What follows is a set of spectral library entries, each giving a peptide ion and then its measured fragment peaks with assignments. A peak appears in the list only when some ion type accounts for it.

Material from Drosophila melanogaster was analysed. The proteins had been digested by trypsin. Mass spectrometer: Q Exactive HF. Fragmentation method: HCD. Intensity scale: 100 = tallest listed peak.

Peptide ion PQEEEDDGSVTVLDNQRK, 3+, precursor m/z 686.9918
147.113(5) y1|173.129(11) int VT-28|198.124(6) a2|201.122(5) int VT|226.119(26) b2|
273.160(6) y4(2+)|355.162(13) b3|387.215(8) y6(2+)|431.274(6) y3|436.758(5) y7(2+)|
484.205(14) b4|487.277(13) y8(2+)|536.810(6) y9(2+)|545.318(39) y4|608.834(10) y11(2+)|
613.247(9) b5|643.326(5) y5-17|660.344(61) y5|666.359(7) y12(2+)|681.317(8) precursor-17(3+)|
723.860(7) y13(2+)|728.262(10) b6|773.429(100) y6|788.390(11) y14(2+)|843.300(11) b7|
852.908(13) y15(2+)|872.500(48) y7|900.327(13) b8|908.412(8) y16-18(2+)|917.434(25) y16(2+)|
956.506(8) y8-17|969.338(29) b9-18|972.950(7) y17-17(2+)|973.551(80) y8|987.362(20) b9|
1169.449(23) b11-18|1216.675(7) y11
Match probability: 0.99

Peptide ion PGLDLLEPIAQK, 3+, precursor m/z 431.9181
102.056(51) imm(E)|129.102(13) y1-18|130.087(8) y1-17|147.112(17) y1|155.081(11) b2|
172.109(6) int AQ-28|183.150(21) int PI-28|185.128(6) int IA|200.103(7) int AQ|211.144(9) int PI|
229.119(6) int LD|257.162(5) y2-18|258.145(13) y2-17|268.166(13) b3|275.172(12) y2|
278.675(29) y5(2+)|282.181(12) int PIA|286.141(4) int GLD|313.187(5) int IAQ|346.209(51) y3|
365.181(19) b4-18|383.192(87) b4|410.241(13) int PIAQ|459.293(19) y4|468.282(24) a5|
478.269(14) b5-18|496.277(70) b5|556.346(100) y5|581.368(16) a6|609.362(14) b6|
667.380(18) y6-18|685.389(10) y6
Match probability: 0.99